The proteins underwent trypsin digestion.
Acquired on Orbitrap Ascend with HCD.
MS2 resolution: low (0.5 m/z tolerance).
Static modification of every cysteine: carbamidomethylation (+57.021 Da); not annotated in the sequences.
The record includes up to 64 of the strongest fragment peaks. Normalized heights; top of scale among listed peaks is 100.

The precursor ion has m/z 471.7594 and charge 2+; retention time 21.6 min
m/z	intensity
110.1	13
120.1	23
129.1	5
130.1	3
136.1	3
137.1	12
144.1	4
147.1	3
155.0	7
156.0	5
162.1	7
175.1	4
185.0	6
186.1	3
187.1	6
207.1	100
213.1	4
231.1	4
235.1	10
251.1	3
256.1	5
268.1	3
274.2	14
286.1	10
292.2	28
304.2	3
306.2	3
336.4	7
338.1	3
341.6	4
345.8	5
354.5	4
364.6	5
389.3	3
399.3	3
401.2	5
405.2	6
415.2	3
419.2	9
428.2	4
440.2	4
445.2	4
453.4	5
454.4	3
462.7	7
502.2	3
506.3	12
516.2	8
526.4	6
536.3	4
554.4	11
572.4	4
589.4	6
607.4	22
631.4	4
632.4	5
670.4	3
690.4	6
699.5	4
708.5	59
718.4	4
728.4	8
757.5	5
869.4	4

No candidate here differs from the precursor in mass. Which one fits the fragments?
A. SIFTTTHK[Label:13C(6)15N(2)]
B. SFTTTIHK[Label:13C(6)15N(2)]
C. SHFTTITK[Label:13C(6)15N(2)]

Answer: B
Matched fragment ions of the b and y series: 3 for A, 11 for B and 5 for C.

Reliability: 0.99
Assignments:
110.1,imm H
120.1,imm F
137.1,y1-H2O+
155.0,y1+
207.1,a2+
235.1,b2+
274.2,y2-H2O+
292.2,y2+
405.2,y3+
419.2,b4-H2O+
506.3,y4+
589.4,y5-H2O+
607.4,y5+
690.4,y6-H2O+
708.5,y6+